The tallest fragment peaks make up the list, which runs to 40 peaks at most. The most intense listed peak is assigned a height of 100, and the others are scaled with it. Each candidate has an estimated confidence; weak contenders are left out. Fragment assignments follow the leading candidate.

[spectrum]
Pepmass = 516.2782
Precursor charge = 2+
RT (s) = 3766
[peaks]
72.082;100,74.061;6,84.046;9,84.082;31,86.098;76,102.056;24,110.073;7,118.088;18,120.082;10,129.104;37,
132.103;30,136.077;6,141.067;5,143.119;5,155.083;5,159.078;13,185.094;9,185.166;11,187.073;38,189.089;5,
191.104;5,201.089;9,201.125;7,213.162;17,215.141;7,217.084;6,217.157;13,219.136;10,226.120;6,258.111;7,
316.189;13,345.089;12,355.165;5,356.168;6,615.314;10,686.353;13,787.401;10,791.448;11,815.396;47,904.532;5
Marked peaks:
m/z 118.088: y1 +V
m/z 217.157: y2 +V
m/z 615.314: b5
m/z 686.353: b6 +A
m/z 815.396: b7 +E
m/z 787.401: a7
m/z 189.089: internal ES-CO
m/z 201.089: internal AE
m/z 201.125: internal SL
m/z 217.084: internal ES
m/z 72.082: V immonium
m/z 84.046: E-H2O immonium
m/z 86.098: L/I immonium
m/z 102.056: E immonium
Likeliest peptide: REESLAEVV, 99%
Chemical formula: C43H74N12O17 | Monoisotopic mass: 1030.5295 Da | Error: +12.0 ppm | Matched intensity: 53% | Bond coverage: 4 of 8 | Precursor neutral mass: 1030.542 Da | Residues whose order the peaks leave open: R1-L5

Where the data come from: The sample material stems from Homo sapiens. Conditions of this sample: strain: HAP1; material: cultured cells; extract: HLA class I immunopeptides (W6/32 immunoprecipitation). No protease step here; the peptides were measured undigested. The peptide ions were fragmented by HCD; the mass spectrometer was Q Exactive HF.